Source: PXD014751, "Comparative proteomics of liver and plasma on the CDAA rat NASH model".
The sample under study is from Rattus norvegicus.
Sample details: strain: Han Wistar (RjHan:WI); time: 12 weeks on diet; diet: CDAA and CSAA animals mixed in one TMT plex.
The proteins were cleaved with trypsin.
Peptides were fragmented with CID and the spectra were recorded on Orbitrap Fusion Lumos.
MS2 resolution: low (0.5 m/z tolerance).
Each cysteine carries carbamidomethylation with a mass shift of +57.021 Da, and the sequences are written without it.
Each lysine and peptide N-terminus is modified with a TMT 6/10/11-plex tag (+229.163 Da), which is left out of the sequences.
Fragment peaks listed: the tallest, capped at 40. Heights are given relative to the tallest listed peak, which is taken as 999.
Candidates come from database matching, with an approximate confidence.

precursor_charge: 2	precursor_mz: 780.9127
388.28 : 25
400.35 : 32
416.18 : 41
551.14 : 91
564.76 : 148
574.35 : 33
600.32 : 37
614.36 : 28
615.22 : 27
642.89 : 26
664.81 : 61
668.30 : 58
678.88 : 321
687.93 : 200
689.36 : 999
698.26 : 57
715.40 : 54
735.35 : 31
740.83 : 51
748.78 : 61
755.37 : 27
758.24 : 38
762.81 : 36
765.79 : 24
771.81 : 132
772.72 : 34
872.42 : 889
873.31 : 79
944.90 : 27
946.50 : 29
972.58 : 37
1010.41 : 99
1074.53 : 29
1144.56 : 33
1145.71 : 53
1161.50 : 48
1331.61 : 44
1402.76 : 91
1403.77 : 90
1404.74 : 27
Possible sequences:
#1 GLSSDSPVRVEW (0.99)
Intensity explained: 65%; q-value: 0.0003; Source protein: CDGSH iron-sulfur domain-containing protein 1 (Cisd1, B0K020)
Annotated peaks:
388.28 : 25 (?)
400.35 : 32 (b2)
416.18 : 41 (y3-NH3)
551.14 : 91 (?)
564.76 : 148 (b9^2+)
574.35 : 33 (b4)
600.32 : 37 (?)
614.36 : 28 (?)
615.22 : 27 (?)
642.89 : 26 (?)
664.81 : 61 (?)
668.30 : 58 (?)
678.88 : 321 (b11^2+)
687.93 : 200 (?)
689.36 : 999 (b5)
698.26 : 57 (?)
715.40 : 54 (?)
735.35 : 31 (?)
740.83 : 51 (?)
748.78 : 61 (?)
755.37 : 27 (?)
758.24 : 38 (b6-H2O)
762.81 : 36 (?)
765.79 : 24 (?)
771.81 : 132 (prec-H2O^2+)
772.72 : 34 (?)
872.42 : 889 (y7)
873.31 : 79 (?)
944.90 : 27 (?)
946.50 : 29 (?)
972.58 : 37 (b8)
1010.41 : 99 (?)
1074.53 : 29 (y9)
1144.56 : 33 (y10-NH3)
1145.71 : 53 (?)
1161.50 : 48 (y10)
1331.61 : 44 (?)
1402.76 : 91 (?)
1403.77 : 90 (?)
1404.74 : 27 (?)